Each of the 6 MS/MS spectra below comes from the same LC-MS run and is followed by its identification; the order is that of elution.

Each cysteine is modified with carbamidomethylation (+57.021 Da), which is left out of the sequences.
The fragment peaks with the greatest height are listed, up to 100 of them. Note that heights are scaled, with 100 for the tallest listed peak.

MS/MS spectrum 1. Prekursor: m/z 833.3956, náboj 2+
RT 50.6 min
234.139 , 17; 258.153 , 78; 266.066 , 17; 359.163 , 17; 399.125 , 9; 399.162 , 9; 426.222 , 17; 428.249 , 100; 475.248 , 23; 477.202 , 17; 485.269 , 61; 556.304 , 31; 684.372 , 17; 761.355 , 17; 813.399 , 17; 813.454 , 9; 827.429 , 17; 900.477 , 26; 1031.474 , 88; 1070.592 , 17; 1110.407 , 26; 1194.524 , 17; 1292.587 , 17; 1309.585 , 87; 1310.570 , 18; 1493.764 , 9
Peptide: SGIVDYMSEQAGPPSK (confidence 0.99)
Backbone bonds with an ion: 10 of 15; Observed mass: 1664.777 Da; Order not shown by the fragments: S1-G2, I3-V4, M7-S8, S15-K16
Identified fragments:
mz,ion
234.139,y2
428.249,y4
485.269,y5
556.304,y6
684.372,y7
813.399,y8
1031.474,y10
1194.524,y11
1309.585,y12
761.355,y14++

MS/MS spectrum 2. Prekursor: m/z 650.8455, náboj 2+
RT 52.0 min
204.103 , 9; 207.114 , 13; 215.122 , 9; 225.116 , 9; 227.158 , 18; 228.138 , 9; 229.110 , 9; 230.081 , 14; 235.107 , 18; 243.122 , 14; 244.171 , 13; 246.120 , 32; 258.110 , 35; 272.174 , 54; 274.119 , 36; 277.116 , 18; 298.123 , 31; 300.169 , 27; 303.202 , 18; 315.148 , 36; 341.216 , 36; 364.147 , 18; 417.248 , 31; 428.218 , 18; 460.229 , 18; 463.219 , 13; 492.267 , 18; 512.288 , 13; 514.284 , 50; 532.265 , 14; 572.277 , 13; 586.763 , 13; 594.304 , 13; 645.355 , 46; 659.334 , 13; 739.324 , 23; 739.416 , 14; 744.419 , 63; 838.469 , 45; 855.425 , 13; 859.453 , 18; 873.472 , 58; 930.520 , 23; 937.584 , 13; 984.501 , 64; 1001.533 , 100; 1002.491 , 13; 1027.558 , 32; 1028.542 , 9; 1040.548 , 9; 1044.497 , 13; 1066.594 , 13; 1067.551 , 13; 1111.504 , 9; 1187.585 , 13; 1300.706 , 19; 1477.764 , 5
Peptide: SFEVVQVLHDK (confidence 0.90)
Backbone bonds with an ion: 5 of 10; Observed mass: 1299.676 Da; Order not shown by the fragments: S1-F2, Q6-V7, L8-K11
Identified fragments:
mz,ion
512.288,y4
739.416,y6
838.469,y7
1066.594,y9
235.107,b2
364.147,b3
463.219,b4
207.114,a2

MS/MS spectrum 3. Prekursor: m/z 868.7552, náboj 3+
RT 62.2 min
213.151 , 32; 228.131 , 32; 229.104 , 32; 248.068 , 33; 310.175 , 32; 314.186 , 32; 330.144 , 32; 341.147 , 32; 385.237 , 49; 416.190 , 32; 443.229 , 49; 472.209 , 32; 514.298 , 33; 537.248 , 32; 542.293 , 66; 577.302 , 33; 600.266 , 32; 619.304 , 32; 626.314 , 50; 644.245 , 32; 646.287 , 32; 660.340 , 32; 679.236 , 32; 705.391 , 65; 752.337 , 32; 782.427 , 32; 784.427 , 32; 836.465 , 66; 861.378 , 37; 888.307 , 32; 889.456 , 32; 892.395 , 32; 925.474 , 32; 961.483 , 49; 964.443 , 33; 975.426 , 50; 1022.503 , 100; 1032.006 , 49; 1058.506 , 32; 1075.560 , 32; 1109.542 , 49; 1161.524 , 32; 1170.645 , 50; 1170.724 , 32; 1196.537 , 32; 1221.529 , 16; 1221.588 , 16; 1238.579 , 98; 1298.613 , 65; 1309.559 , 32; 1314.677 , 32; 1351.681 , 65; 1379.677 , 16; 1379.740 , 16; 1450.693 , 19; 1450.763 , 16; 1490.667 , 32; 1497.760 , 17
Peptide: VLAEEIEVVDGPDESGEMFTRPGK (confidence 0.90)
Backbone bonds with an ion: 7 of 23; Observed mass: 2603.244 Da; Order not shown by the fragments: V1-L2, A3-E5, I6-V8, V9-D13, G16-M18, F19-K24
Identified fragments:
mz,ion
705.391,y6
1022.503,y9
1109.542,y10
1238.579,y11
861.378,y16++
1032.006,y19++
1196.537,y22++
542.293,b5
1490.667,y14-NH3

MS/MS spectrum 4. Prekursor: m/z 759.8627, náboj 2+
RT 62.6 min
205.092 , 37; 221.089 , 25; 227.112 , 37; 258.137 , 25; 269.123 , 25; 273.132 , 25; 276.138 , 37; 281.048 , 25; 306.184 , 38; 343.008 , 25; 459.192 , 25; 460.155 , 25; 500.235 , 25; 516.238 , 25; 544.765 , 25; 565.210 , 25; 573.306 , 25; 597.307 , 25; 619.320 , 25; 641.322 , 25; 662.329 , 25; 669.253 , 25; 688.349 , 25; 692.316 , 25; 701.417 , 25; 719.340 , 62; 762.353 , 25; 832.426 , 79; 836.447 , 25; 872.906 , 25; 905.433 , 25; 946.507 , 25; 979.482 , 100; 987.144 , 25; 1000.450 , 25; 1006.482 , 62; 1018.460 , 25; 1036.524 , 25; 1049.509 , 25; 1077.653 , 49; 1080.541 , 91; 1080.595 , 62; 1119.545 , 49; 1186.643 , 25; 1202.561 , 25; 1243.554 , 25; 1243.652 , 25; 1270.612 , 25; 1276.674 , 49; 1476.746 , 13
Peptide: GFAYTFITDEQAR (confidence 0.90)
Backbone bonds with an ion: 4 of 12; Observed mass: 1517.711 Da; Order not shown by the fragments: G1-A3, T5-F6, T8-R13
Identified fragments:
mz,ion
719.340,y6
832.426,y7
1080.541,y9
276.138,b3

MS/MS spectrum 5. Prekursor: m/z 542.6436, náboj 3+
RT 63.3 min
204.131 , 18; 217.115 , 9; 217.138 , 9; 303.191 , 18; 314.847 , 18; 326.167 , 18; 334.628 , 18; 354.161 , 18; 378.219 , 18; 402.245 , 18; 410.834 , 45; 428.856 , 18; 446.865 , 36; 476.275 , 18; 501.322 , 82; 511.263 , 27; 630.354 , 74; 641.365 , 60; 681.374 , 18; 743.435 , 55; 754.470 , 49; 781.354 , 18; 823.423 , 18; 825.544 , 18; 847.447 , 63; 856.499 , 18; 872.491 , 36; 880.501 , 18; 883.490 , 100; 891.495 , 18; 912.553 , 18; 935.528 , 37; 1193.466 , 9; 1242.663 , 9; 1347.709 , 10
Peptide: IRLEEIEIEVVQR (confidence 0.99)
Backbone bonds with an ion: 6 of 12; Observed mass: 1624.909 Da; Order not shown by the fragments: I1-E5, V11-R13
Identified fragments:
mz,ion
402.245,y3
501.322,y4
630.354,y5
743.435,y6
872.491,y7
641.365,b5
883.490,b7

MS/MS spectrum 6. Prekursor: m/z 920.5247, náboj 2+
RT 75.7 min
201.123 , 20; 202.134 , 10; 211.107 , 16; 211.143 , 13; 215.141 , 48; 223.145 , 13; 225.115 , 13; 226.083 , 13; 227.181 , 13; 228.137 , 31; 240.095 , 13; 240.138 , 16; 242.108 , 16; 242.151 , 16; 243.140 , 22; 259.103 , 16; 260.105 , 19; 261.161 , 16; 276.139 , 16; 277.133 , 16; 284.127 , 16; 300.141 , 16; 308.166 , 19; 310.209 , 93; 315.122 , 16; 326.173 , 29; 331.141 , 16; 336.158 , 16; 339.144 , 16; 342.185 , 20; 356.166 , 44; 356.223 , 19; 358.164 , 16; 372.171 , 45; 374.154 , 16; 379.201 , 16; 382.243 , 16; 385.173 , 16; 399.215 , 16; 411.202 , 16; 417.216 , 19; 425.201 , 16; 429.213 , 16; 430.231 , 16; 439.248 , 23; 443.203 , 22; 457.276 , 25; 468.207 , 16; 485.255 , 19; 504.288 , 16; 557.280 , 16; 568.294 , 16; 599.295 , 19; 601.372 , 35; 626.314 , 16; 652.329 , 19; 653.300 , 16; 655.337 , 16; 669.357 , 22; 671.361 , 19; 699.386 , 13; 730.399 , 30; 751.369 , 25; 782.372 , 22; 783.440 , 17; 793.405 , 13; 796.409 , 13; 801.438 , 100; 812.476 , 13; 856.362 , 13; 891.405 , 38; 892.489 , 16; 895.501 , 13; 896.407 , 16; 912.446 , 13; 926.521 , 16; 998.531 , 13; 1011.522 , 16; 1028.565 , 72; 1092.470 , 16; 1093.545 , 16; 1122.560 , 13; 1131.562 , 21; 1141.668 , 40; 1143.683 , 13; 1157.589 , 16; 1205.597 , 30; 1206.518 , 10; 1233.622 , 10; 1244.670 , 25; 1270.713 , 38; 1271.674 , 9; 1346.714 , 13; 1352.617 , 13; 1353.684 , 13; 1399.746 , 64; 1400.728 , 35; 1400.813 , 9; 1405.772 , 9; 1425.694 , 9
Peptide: LTLLEELNLAENQLVK (confidence 0.99)
Backbone bonds with an ion: 9 of 15; Observed mass: 1839.035 Da; Order not shown by the fragments: L1-T2, N12-K16
Identified fragments:
mz,ion
601.372,y5
730.399,y6
801.438,y7
1028.565,y9
1141.668,y10
1270.713,y11
1399.746,y12
215.141,b2
699.386,b6
812.476,b7
926.521,b8
783.440,y7-H2O
310.209,b3-H2O

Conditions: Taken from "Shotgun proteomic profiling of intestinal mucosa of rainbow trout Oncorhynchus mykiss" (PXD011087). In terms of species, the sample is from Oncorhynchus mykiss. Sample details: material: posterior intestinal mucosa; treatment: Yersinia ruckeri biotype 1 (CSF007-82) bath exposure; time: 3 days post exposure; extract: FASP tryptic digest. Proteolytic enzyme: trypsin. Acquired on TripleTOF 5600.